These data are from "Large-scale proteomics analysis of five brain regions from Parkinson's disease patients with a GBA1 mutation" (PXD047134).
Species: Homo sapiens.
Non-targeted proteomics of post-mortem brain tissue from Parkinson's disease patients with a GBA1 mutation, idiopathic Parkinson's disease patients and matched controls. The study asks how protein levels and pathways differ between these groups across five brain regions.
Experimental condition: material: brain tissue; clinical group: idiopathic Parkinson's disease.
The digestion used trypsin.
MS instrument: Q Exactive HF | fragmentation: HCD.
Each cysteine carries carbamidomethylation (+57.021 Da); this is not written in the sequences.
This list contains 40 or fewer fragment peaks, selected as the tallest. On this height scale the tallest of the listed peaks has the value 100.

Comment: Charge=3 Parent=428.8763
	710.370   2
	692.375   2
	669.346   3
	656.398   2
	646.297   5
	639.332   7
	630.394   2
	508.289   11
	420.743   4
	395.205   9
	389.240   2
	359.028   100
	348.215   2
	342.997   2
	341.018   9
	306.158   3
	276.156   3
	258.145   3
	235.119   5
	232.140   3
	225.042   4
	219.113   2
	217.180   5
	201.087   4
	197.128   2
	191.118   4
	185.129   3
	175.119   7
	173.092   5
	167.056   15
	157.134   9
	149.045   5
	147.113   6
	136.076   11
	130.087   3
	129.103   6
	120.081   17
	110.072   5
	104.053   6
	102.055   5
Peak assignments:
y1 +R 175.119
y2 +G 232.140
y3 +Y 395.205
y4 +L 508.289
y5 +M 639.332
b2 +PH 235.119
b3 +A 306.158
b6 +PNE 646.297
immonium E 102.055
immonium M 104.053
immonium H 110.072
immonium Y 136.076
Putative IDs:
1. PHAPNEMLYGR	99%
Mods: none
Formula: C56H85N17O16S
Monoisotopic mass: 1283.6081 Da
Intensity explained: 25%
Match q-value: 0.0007
Protein: Glutathione S-transferase LANCL1 (LANCL1, O43813)
Residues: 145-155
Observed mass: 1283.607 Da
Termini: one end was not made by the enzyme